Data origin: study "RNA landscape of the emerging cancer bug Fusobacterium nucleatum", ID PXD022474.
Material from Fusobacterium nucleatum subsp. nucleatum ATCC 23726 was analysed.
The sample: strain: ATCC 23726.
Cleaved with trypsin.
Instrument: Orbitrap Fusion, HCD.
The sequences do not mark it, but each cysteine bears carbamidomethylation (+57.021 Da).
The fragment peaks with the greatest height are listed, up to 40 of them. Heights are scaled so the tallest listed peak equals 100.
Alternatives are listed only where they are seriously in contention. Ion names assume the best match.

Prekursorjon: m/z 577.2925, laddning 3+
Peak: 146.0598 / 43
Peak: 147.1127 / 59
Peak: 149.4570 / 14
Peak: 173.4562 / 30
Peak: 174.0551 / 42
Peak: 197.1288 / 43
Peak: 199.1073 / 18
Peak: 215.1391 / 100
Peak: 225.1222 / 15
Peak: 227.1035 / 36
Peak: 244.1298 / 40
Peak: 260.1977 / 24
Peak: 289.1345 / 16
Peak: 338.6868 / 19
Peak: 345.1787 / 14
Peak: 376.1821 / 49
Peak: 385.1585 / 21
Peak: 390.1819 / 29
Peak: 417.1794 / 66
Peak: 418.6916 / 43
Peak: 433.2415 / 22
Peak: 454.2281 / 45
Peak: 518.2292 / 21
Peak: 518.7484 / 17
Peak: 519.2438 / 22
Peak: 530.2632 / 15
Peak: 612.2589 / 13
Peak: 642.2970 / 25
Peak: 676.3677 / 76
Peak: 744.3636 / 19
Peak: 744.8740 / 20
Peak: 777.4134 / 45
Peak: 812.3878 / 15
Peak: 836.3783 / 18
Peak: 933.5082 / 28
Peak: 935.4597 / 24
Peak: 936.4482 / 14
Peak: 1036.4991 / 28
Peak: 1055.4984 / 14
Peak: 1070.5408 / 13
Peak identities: y(1) = 147.11 | y(2) = 260.20 | y(5) = 676.37 | y(5)++ = 338.69 | y(6) = 777.41 | y(8) = 933.51 | y(12)++ = 744.36 | y(3)-NH3 = 433.24 | b(2)-H2O = 225.12 | b(3)-H2O = 385.16 | b(5)-H2O = 642.30 | b(6)-H2O++ = 390.18 | b(7)-H2O = 836.38 | b(7)-H2O++ = 418.69 | b(9)-H2O = 1036.50 | b(9)-H2O++ = 518.75 | b(9)-NH3++ = 519.24 | a(2) = 215.14 | int. TP = 199.11 | int. PE = 227.10 | int. CK = 289.13 | int. PEW(kyn) = 417.18 | int. PEW(kyn)I = 530.26
Peptide: ELCKEHGVTPEW(kyn)IK
Conf.: about even, 40%